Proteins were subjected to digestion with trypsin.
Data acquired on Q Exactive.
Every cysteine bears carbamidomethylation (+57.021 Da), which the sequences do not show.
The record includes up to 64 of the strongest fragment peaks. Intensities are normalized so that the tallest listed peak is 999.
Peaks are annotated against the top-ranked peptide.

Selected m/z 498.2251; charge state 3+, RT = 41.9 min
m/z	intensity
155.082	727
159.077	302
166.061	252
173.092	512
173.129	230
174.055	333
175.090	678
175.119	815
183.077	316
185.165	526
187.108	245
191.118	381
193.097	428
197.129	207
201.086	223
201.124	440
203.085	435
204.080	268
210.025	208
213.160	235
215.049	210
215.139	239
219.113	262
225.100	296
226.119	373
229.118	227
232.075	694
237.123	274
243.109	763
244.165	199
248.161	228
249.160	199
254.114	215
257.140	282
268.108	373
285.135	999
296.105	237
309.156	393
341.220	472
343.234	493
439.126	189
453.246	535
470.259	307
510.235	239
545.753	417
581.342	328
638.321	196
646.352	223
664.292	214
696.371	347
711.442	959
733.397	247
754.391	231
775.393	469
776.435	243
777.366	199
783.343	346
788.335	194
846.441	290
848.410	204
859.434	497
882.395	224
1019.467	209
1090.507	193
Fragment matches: y2 243.109, y4 453.246, y5 581.342, y6 696.371, y7 859.434, y8 1019.467, y8++ 510.235, y9 1090.507, y9++ 545.753, b2 201.086, y2-H2O 225.100, b2-H2O 183.077, b3-H2O 254.114, a2 173.092, internal CYD 439.126
Ranking:
1. EAAMACYDKPIHS [confident]
Mods: only the fixed ones
Monoisotopic mass: 1491.6486 Da
Intensity explained: 23%
Backbone bonds with an ion: 8 of 12
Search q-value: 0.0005
Precursor neutral mass: 1491.653 Da